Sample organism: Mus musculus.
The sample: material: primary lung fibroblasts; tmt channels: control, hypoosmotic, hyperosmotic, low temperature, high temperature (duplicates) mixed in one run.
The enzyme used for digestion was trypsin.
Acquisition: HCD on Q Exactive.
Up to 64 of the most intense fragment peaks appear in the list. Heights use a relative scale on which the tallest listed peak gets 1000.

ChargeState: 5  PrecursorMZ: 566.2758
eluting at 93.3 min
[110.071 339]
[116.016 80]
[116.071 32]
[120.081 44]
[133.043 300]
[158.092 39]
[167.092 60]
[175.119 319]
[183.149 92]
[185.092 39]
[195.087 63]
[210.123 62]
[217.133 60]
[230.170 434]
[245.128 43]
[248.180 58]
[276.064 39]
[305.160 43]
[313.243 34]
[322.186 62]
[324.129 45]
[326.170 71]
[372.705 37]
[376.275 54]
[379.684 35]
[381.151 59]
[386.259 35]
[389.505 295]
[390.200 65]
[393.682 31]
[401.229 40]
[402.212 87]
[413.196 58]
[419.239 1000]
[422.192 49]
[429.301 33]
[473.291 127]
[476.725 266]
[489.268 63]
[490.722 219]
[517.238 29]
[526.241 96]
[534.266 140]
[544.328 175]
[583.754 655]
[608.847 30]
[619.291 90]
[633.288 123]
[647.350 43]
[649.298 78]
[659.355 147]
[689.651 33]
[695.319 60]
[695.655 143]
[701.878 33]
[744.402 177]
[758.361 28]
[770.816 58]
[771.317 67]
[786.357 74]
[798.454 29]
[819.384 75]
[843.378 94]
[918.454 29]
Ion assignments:
175.119	y1 +R
322.186	y2 +F
419.239	y3 +P
210.123	y3^2
534.266	y4 +D
647.350	y5 +L
744.402	y6 +P
372.705	y6^2
608.847	y8^2 +K(+229.16)D
701.878	y10^2 +DA
390.200	b1 +(+229.16)-C(+57.02)
489.268	b2 +V
649.298	b3 +C(+57.02)
786.357	b4 +H
393.682	b4^2
843.378	b5 +G
422.192	b5^2
490.722	b6^2 +H
526.241	b7^2 +A
583.754	b8^2 +D
389.505	b8^3
633.288	b9^2 +V
770.816	b11^2 +C(+57.02)D
695.319	b14^3 +AK(+229.16)D
158.092	y1-17
305.160	y2-17
401.229	y3-18
402.212	y3-17
517.238	y4-17
758.361	a4
167.092	internal HG-28
195.087	internal HG
217.133	internal PF-28
245.128	internal PF
276.064	internal C(+57.02)D
324.129	internal HAD
326.170	internal DPL
381.151	internal GHAD
429.301	internal AK(+229.16)
473.291	internal K(+229.16)D
544.328	internal DAK(+229.16)
659.355	internal DAK(+229.16)D
110.071	imm. H
120.081	imm. F
133.043	imm. C(cam)
230.170	whole tag
695.655	b14^3 isotope
771.317	b11^2 isotope
Rank 1: (+229.16)-C(+57.02)VC(+57.02)HGHADVC(+57.02)DAK(+229.16)DPLDPFR
Assignment confidence: very high, 99%
Modifications: a TMT 6/10/11-plex tag on the N-terminus, carbamidomethylation on C1, carbamidomethylation on C3, carbamidomethylation on C10 and a TMT 6/10/11-plex tag on K13; Explained intensity: 86%; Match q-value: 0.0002; Stretches of unproven order: K13-D14